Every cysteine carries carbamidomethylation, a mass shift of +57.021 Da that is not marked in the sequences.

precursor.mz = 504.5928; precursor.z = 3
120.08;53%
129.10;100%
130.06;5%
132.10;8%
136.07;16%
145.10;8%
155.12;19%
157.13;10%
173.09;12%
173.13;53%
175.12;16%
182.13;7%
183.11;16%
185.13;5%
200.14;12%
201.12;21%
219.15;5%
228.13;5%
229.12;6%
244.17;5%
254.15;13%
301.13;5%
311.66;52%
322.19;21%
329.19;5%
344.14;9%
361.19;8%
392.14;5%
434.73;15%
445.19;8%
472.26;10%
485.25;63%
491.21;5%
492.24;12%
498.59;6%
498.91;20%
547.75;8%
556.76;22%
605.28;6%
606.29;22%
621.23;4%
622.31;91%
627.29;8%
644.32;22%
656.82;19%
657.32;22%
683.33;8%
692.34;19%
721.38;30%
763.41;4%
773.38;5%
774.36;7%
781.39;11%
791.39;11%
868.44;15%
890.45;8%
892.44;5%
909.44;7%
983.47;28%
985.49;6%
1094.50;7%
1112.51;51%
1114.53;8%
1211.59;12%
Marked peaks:
120.08 imm(F)
136.07 imm(Y)
145.10 int. AT-CO
173.09 int. AT
173.13 int. TV-CO
175.12 y1
182.13 b2-H2O
183.11 b2-NH3
200.14 b2
201.12 int. TV
229.12 int. VE
301.13 int. HY
311.66 y4++
322.19 y2
344.14 int. VED
361.19 y5++
392.14 int. EDF
434.73 y6++
485.25 y3
491.21 int. VEDF
492.24 y7++
498.59 parent-H2O+++
498.91 parent-NH3+++
547.75 y8-H2O++
556.76 y8++
605.28 y4-NH3
606.29 y9++
622.31 y4
644.32 b6
656.82 y10++
657.32 y10++ isotope
683.33 y11-H2O++
692.34 y11++
721.38 y5
773.38 b7-H2O
774.36 b7-NH3
791.39 b7
868.44 y6
890.45 b8
983.47 y7
1094.50 y8-H2O
1112.51 y8
Candidates, best first:
1. KATVEDFVHYFR (very high, 99%)
Mods: none
Chemical formula: C71H102N18O19
Monoisotopic mass: 1510.7569 Da
Explained intensity: 76%
Cleavages seen: 11 of 11
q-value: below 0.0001
Protein: Condensin complex subunit dpy-26 (dpy-26, G5EGE9)
Residues whose order the peaks leave open: none

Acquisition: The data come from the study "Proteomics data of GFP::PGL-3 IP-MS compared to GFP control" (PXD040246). Sample source (organism): Caenorhabditis elegans. Experimental condition: material: embryos; treatment: heat stress (26 °C); extract: GFP-Trap immunoprecipitation. The proteins had been digested by trypsin. Instrument = Orbitrap Exploris 480; fragmentation = HCD.